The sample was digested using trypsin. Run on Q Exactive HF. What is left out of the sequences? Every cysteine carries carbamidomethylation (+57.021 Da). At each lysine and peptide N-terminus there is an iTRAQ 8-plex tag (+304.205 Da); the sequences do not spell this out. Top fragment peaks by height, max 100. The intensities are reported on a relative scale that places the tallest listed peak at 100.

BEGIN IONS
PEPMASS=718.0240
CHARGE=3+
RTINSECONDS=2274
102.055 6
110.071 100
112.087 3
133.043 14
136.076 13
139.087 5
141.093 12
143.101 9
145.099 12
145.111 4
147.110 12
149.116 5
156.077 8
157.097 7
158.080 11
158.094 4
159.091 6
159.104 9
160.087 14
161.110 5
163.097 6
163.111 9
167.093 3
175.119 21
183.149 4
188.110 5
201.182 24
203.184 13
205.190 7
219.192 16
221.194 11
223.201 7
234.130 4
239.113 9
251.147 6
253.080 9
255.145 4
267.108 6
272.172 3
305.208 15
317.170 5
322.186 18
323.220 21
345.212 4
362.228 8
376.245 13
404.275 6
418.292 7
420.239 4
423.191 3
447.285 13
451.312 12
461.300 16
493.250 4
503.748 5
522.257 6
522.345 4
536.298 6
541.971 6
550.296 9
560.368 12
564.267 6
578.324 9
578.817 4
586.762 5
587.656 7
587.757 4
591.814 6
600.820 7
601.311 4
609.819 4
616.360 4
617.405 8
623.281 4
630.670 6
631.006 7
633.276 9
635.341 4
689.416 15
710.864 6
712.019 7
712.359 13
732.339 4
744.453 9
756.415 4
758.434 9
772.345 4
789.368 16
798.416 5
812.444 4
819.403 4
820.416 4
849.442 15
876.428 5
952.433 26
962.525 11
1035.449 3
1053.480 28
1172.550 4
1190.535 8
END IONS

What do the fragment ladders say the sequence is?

With a charge of 3+, the precursor at m/z 718.0240 amounts to 2151.050 Da as a neutral molecule.

y series from the C-terminal end, starting value H2O + H+ (19.018):
y1 175.119: +156.101 = R
y2 272.172: +97.053 = P
y ion 633.276: +361.104 = a gap (residues unknown)
y ion 732.339: +99.063 = V
y ion 789.368: +57.029 = G
y ion 952.433: +163.065 = Y
y ion 1053.480: +101.047 = T
y ion 1190.535: +137.055 = H
Last y ion to MH+: 961.52 = a gap (residues unknown)

The b-ion series, read from the N-terminus, with a start of 1.007 (one proton):
b1 376.245: +375.238 = A with the terminal +304.21
b2 447.285: +71.040 = A
b3 560.368: +113.083 = L/I
b4 689.416: +129.048 = E
b5 849.442: +160.026 = C(+57.02)
b6 962.525: +113.083 = L/I

Partial sequence: AALECLHTYGV[361.104]PR. L = Leu or Ile.

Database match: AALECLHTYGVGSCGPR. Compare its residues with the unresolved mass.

361.104 Da is GSC[Carbamidomethyl]G, whose residues add up to 361.106.
Total: 2151.051 Da calculated, 2151.050 Da from the precursor.

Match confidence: 99%
Annotation: [(102.055, "E immonium"), (110.071, "H immonium"), (112.087, "R-NH3 immonium"), (133.043, "C(cam) immonium"), (136.076, "Y immonium"), (157.097, "int(GV)"), (158.094, "y1-NH3"), (175.119, "y1"), (239.113, "int(HT)"), (255.145, "y2-NH3"), (272.172, "y2"), (376.245, "b1"), (447.285, "b2"), (550.296, "b7^2+"), (560.368, "b3"), (586.762, "y11-H2O^2+"), (591.814, "b8-H2O^2+"), (600.820, "b8^2+"), (633.276, "y6"), (689.416, "b4"), (710.864, "b10^2+"), (712.019, "precursor-H2O^3+"), (712.359, "precursor-NH3^3+"), (732.339, "y7"), (772.345, "y8-NH3"), (789.368, "y8"), (849.442, "b5"), (952.433, "y9"), (962.525, "b6"), (1035.449, "y10-H2O"), (1053.480, "y10"), (1190.535, "y11")]